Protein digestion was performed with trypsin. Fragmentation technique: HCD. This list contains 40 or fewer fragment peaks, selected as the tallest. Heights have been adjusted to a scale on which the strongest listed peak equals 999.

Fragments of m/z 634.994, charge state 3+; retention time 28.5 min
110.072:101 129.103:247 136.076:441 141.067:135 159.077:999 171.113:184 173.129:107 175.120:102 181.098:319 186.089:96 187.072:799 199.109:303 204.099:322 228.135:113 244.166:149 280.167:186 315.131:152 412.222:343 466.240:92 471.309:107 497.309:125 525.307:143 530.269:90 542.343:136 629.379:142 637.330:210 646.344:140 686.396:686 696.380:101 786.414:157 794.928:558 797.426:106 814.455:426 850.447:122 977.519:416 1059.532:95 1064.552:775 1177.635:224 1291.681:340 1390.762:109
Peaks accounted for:
129.103: y1-18
136.076: immonium Y
159.077: a2
171.113: PT-28 internal
181.098: PT-18 internal
186.089: QG internal
187.072: b2
199.109: PT internal
228.135: NL internal
244.166: y2
315.131: b3
412.222: PTVN internal
471.309: y4
525.307: PTVNL internal
542.343: y5
629.379: y6
646.344: y12^2
686.396: y7
786.414: y15-17^2
794.928: y15^2
797.426: y8-17
814.455: y8
850.447: y16-17^2
977.519: y9
1064.552: y10
1177.635: y11
1291.681: y12
Proposed peptide: DAQPTVNLSYQGSAARPK
How sure: near certain, 99%
Runners-up: none in contention
Formula: C81H131N25O28
Calculated mass: 1901.9595 Da
Residues whose order the peaks leave open: D1-A2, P4-V6, A15-R16, P17-K18